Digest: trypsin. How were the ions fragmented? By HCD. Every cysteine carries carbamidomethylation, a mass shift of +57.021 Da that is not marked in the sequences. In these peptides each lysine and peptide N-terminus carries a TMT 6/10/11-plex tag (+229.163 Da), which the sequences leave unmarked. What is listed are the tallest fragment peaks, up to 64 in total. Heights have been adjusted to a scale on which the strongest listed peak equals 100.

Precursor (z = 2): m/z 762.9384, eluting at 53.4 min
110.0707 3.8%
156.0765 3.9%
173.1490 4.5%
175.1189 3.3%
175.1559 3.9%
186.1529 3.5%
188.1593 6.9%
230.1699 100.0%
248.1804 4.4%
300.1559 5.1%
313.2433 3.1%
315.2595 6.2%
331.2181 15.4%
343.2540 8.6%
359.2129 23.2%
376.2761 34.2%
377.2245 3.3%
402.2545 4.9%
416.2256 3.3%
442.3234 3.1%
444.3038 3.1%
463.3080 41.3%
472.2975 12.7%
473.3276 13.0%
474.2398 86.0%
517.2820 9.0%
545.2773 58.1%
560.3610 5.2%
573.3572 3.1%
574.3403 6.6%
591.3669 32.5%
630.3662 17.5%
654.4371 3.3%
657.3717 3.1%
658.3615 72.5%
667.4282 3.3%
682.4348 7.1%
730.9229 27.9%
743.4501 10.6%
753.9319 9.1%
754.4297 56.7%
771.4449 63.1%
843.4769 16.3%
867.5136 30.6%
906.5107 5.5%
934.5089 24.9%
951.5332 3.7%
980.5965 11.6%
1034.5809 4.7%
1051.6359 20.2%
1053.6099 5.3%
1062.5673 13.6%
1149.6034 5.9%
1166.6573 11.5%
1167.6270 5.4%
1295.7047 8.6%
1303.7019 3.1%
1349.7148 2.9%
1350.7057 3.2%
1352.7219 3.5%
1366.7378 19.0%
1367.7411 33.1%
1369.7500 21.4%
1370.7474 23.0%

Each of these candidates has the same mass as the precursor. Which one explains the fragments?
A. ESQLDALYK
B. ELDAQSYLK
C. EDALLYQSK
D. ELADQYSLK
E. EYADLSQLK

C, i.e. EDALLYQSK.

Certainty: near certain, 99%
Peak identities: y1 +K at 376.28; y2 +S at 463.31; y3 +Q at 591.37; y4 +Y at 754.43; y5 +L at 867.51; y6 +L at 980.60; y7 +A at 1051.64; y8 +D at 1166.66; b1 +E at 359.21; b2 +D at 474.24; b3 +A at 545.28; b4 +L at 658.36; b5 +L at 771.44; b6 +Y at 934.51; b7 +Q at 1062.57; b8 +S at 1149.60; y3-H2O at 573.36; y3-NH3 at 574.34; a1 at 331.22; a3 at 517.28; a4 at 630.37; a5 at 743.45; a6 at 906.51; p-H2O^2+ at 753.93; int DAL at 300.16; tag ion at 230.17